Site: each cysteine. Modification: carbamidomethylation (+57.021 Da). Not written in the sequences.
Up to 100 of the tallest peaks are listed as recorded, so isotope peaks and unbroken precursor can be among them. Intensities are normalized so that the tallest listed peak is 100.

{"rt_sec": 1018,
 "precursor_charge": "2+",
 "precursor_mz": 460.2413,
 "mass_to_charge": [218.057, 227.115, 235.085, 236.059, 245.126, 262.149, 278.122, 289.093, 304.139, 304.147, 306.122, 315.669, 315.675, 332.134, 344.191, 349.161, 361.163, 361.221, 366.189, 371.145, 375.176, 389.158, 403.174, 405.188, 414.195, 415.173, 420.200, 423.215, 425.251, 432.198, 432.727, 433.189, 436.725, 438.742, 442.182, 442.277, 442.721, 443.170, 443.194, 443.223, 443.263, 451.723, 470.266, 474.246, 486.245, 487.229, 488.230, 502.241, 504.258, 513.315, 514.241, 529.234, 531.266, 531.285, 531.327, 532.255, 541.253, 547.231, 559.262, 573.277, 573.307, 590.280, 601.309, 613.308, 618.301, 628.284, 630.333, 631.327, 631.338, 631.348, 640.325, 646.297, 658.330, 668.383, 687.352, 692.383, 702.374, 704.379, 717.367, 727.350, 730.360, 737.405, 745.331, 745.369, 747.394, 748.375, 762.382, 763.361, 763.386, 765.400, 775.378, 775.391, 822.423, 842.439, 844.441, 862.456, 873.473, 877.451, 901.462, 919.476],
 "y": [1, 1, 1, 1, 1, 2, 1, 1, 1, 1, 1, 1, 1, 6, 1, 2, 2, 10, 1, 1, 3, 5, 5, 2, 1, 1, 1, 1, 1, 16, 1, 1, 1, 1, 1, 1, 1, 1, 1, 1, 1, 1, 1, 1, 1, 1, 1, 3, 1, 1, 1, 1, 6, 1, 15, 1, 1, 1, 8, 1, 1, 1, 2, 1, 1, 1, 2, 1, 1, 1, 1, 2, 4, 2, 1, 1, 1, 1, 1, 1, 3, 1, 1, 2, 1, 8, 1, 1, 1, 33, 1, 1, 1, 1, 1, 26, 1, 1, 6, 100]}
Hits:
1. GPN[Ammonia-loss]HAVVSR (medium, 75%)
Explained peaks: int. N[Ammonia-loss]H at 235.085, y2-NH3 at 245.126, y2 at 262.149, int. N[Ammonia-loss]HA at 306.122, int. PN[Ammonia-loss]H at 332.134, y3-NH3 at 344.191, a4 at 361.163, y3 at 361.221, b4-H2O at 371.145, b4 at 389.158, int. PN[Ammonia-loss]HA at 403.174, int. N[Ammonia-loss]HAV at 405.188, y8-NH3(2+) at 423.215, b5-H2O at 442.182, y4-H2O at 442.277, b5-NH3 at 443.170, y4-NH3 at 443.263, prec-NH3(2+) at 451.723, int. PN[Ammonia-loss]HAV at 502.241, y5-H2O at 513.315, a6 at 531.266, y5 at 531.327, b6-H2O at 541.253, b6 at 559.262, int. PN[Ammonia-loss]HAVV at 601.309, a7 at 630.333, a7 iso1 at 631.338, b7-H2O at 640.325, b7 at 658.330, y6 at 668.383, a8 at 717.367, b8-H2O at 727.350, b8 at 745.369, y7-H2O at 747.394, y7-NH3 at 748.375, y7 at 765.400, y8-H2O at 844.441, y8 at 862.456, prec at 919.476

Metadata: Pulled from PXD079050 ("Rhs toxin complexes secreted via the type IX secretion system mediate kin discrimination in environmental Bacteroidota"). Source organism: Chryseobacterium nematophagum. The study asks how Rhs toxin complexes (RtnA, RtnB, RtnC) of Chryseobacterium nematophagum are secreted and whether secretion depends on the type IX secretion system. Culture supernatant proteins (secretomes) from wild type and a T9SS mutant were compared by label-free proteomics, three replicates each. Experimental condition: material: culture supernatant (secreted proteins); time: overnight culture; extract: TCA precipitation. Digestion: trypsin. Run on timsTOF HT.